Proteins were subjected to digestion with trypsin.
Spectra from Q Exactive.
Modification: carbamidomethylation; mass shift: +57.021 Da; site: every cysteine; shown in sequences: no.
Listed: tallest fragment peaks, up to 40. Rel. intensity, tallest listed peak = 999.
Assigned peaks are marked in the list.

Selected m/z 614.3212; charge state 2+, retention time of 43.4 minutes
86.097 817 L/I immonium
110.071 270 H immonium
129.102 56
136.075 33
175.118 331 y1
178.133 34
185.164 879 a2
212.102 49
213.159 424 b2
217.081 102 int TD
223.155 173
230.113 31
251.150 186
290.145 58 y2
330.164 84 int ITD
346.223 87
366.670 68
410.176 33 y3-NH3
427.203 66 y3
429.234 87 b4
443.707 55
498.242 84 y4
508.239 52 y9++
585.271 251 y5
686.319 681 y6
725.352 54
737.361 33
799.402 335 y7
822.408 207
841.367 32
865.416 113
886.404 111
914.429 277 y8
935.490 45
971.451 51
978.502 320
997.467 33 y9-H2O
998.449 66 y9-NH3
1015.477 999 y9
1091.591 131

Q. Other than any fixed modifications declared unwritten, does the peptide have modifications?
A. No.

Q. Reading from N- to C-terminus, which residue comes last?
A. Arginine (R).

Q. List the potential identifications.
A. VITDITSAHDR
How sure: secure, 99%

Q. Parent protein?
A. Ras GTPase-activating-like protein IQGAP1,Ras GTPase-activating-like protein IQGAP3,Ras GTPase-activating-like protein IQGAP2 (MEDL_30399, A0A8S3S8P5), residues 519 to 529.

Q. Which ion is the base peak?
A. The m/z 1015.477 peak is y9, meaning the last 9 residues (TDITSAHDR), charge 1+.

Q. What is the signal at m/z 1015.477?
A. The peak at m/z 1015.477 belongs to y9, i.e. the last 9 residues (TDITSAHDR), charge 1+.